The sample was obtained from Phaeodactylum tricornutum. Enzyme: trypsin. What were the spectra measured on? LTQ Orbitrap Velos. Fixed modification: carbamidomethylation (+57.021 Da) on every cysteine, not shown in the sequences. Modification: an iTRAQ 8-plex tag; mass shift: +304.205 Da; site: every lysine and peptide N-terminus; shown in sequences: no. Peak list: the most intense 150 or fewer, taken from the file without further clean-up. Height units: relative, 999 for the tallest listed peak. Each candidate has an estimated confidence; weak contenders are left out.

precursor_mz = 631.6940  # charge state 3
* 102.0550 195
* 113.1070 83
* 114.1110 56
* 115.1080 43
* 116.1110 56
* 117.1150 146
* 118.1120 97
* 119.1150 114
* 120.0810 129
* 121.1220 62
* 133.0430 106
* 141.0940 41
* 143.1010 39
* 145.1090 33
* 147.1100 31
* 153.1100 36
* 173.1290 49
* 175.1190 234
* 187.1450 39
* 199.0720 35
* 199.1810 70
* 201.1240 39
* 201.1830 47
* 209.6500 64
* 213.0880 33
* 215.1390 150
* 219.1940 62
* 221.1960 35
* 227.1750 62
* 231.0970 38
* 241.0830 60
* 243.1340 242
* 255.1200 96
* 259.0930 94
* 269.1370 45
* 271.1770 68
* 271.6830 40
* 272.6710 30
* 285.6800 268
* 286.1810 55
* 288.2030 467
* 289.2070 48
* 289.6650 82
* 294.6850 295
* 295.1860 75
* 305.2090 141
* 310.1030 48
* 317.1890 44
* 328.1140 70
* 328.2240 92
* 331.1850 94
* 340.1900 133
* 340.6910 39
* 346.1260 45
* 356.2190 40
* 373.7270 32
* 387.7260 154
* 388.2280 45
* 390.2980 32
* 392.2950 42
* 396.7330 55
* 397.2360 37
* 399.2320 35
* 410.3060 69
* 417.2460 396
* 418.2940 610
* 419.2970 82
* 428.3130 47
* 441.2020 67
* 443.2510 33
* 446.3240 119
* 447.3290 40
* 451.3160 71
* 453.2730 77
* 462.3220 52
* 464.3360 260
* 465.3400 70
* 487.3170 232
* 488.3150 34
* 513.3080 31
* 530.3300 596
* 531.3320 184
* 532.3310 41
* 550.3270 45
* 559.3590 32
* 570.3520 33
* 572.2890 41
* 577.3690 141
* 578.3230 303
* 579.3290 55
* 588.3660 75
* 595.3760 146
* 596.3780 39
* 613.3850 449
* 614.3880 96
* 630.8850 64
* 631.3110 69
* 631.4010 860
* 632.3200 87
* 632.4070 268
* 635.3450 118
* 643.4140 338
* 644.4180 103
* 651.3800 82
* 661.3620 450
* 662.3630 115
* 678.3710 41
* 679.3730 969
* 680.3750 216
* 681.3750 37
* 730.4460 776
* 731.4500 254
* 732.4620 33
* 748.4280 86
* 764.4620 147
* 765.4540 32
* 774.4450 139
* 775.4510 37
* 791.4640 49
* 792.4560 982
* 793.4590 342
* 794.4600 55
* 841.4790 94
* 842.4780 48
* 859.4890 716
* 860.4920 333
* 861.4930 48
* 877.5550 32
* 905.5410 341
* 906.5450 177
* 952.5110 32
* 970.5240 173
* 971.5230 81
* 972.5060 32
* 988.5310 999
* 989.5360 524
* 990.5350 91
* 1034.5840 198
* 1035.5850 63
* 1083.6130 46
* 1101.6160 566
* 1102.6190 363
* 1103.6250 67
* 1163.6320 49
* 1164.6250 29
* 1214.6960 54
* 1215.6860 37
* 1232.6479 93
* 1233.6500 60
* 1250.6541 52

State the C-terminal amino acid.
Arginine, R.

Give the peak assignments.
175.12	y1
288.20	y2
417.25	y3
530.33	y4
643.41	y5
730.45	y6
859.49	y7
988.53	y8
1101.62	y9
1214.70	y10
418.29	b1
578.32	b2
679.37	b3
792.46	b4
905.54	b5
1034.58	b6
1163.63	b7
1250.65	b8
271.18	y2-NH3
399.23	y3-H2O
513.31	y4-NH3
841.48	y7-H2O
970.52	y8-H2O
1083.61	y9-H2O
661.36	b3-H2O
774.45	b4-H2O
1232.65	b8-H2O
390.30	a1
550.33	a2
651.38	a3
764.46	a4
173.13	SL-CO internal
187.15	TL-CO internal
199.18	LL-CO internal
201.12	SL internal
215.14	TL internal
227.18	LL internal
231.10	EE-CO internal
241.08	EE-H2O internal
243.13	LE internal
259.09	EE internal
328.11	EES-H2O internal
328.22	TLL internal
346.13	EES internal
356.22	LLE internal
443.25	ESLL internal
102.06	immonium E
133.04	immonium C(cam)
113.11	tag reporter
114.11	tag reporter
115.11	tag reporter
116.11	tag reporter
117.12	tag reporter
118.11	tag reporter
119.12	tag reporter
121.12	tag reporter
289.21	y2 isotope
419.30	b1 isotope
531.33	y4 isotope
532.33	y4 2nd isotope
579.33	b2 isotope
644.42	y5 isotope
662.36	b3-H2O isotope
680.38	b3 isotope
681.38	b3 2nd isotope
731.45	y6 isotope
775.45	b4-H2O isotope
793.46	b4 isotope
794.46	b4 2nd isotope
842.48	y7-H2O isotope
860.49	y7 isotope
861.49	y7 2nd isotope
906.55	b5 isotope
971.52	y8-H2O isotope
989.54	y8 isotope
990.54	y8 2nd isotope
1035.59	b6 isotope
1102.62	y9 isotope
1103.63	y9 2nd isotope
1164.63	b7 isotope
1233.65	b8-H2O isotope

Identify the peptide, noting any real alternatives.
LCTLLEESLLELR (prob. 99%)

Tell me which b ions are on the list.
b1, b2, b3, b4, b5, b6, b7 and b8.

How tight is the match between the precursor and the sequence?
Compared with the calculated m/z (631.6938), the error amounts to +0.3 ppm.

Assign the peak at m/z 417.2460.
m/z 417.2460 is due to y3, that is, the last 3 residues (ELR), charge 1+.